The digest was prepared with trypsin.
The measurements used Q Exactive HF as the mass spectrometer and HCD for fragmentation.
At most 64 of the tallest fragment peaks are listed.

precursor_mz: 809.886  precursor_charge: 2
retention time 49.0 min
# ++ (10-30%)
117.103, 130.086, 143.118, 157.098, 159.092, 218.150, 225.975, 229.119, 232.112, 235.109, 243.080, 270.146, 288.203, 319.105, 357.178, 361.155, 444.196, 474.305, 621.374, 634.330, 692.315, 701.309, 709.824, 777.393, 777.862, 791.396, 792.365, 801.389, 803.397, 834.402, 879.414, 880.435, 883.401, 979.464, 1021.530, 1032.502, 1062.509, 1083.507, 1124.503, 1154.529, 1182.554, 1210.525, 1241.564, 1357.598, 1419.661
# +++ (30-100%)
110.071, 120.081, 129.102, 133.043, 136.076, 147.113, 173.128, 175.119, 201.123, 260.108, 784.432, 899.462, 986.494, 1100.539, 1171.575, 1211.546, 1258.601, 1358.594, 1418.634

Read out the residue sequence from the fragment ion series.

For the precursor at m/z 809.886 in charge state 2+, the neutral mass is 1617.757 Da.

y series, read from the C-terminus, starting from water plus a proton (19.018):
y1 175.119: +156.101 = R
y2 288.203: +113.084 = L/I
y4 474.305: +186.102 = perhaps S + V (order unknown)
y5 621.374: +147.069 = F
y6 784.432: +163.058 = Y
y7 899.462: +115.030 = D
y8 986.494: +87.032 = S
y9 1100.539: +114.045 = N
y10 1171.575: +71.036 = A
y11 1258.601: +87.026 = S
y12 1418.634: +160.033 = C(+57.02)
Subtracting the last y ion from MH+: 200.13 = perhaps L/I + S, or T + V (order unknown)

From a start of one proton (1.007), the b ions read from the N-terminal end:
b2 201.123: +200.116 = perhaps L/I + S, or T + V (order unknown)
b3 361.155: +160.032 = C(+57.02)

What the steps support is [gap 200.116]C[Carbamidomethyl]SANSDYF[gap 186.102]LR; they leave the rest open. L = Leu or Ile.

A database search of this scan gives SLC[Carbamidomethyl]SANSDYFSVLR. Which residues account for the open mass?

The gap of 200.116 is SL, calculated 200.116.
The gap of 186.102 is SV, calculated 186.100.
Its calculated mass is 1617.746 Da, and the precursor gives 1617.757.

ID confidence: 90%
Peak labels: 175.119 (y1) | 288.203 (y2) | 474.305 (y4) | 621.374 (y5) | 784.432 (y6) | 899.462 (y7) | 986.494 (y8) | 1100.539 (y9) | 1171.575 (y10) | 1258.601 (y11) | 1418.634 (y12) | 709.824 (y12^2) | 201.123 (b2) | 361.155 (b3) | 1083.507 (y9-NH3) | 701.309 (y12-NH3^2) | 173.128 (a2) | 235.109 (internal-FS) | 319.105 (internal-C[Carbamidomethyl]SA) | 120.081 (imm(F)) | 133.043 (imm(C(cam))) | 136.076 (imm(Y))